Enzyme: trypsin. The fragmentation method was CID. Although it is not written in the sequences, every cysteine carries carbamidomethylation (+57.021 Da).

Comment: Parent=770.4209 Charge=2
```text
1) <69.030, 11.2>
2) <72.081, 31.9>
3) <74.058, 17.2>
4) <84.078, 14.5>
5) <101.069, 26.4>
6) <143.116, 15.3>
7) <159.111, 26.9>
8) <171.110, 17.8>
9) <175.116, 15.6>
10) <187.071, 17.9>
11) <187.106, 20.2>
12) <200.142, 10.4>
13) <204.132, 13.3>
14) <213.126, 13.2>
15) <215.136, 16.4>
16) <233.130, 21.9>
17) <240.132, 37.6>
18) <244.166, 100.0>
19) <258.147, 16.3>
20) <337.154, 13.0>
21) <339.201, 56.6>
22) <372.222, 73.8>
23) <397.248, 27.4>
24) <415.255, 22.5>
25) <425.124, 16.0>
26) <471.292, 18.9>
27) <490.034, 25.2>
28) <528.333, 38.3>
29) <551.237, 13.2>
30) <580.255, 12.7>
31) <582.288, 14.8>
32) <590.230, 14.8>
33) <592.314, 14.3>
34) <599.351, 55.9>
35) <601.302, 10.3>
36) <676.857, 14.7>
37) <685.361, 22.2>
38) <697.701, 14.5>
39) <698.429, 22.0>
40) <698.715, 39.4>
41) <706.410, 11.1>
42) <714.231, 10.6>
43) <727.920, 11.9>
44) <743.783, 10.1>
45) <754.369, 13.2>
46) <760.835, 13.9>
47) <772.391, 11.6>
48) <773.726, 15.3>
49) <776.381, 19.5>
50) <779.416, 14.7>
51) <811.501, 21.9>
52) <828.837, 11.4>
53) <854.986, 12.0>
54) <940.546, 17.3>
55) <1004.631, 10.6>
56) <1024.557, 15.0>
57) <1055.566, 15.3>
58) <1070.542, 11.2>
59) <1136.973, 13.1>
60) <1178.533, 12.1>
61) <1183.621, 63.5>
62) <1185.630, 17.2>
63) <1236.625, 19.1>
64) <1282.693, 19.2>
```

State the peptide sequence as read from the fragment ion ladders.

The precursor at m/z 770.4209, charge 2+, has a neutral mass of 1538.827 Da.

y series | from C-terminus | start H2O + H+ (19.018):
y2 244.166: +225.148 = possibly K + P
y3 372.222: +128.056 = Q
y4 471.292: +99.070 = V
y5 599.351: +128.059 = Q
y6 698.429: +99.078 = V
y7 811.501: +113.072 = L/I
y8 940.546: +129.045 = E
y9 1055.566: +115.020 = D
y10 1183.621: +128.055 = Q
y11 1282.693: +99.072 = V
Spacing between the final y ion and MH+: 257.14 = possibly E + K, or R + T

b series, N-terminal residue first, counted from a proton (1.007):
b2 171.110: +170.103 = possibly A + V, or G + L/I
b3 258.147: +87.037 = S

Combined: <170.103>SVQDELVQVQ<225.148>. These steps give only the mass of each gap. Leu and Ile weigh the same, so both are written L.

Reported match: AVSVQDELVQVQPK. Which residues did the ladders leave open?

AV accounts for the 170.103 gap (calc. 170.106).
PK accounts for the 225.148 gap (calc. 225.148).
Whole peptide: calculated 1538.830 Da, measured 1538.827.

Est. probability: 0.99
Ion assignments: 244.166 = y_2, 372.222 = y_3, 471.292 = y_4, 599.351 = y_5, 698.429 = y_6, 811.501 = y_7, 940.546 = y_8, 1055.566 = y_9, 1183.621 = y_10, 592.314 = y_10^2, 1282.693 = y_11, 685.361 = y_12^2, 171.110 = b_2, 258.147 = b_3, 676.857 = y_12-NH3^2, 240.132 = b_3-H2O, 339.201 = b_4-H2O, 582.288 = b_6-H2O, 143.116 = a_2, 159.111 = internal VS-CO, 187.106 = internal VS, 72.081 = immonium V, 101.069 = immonium Q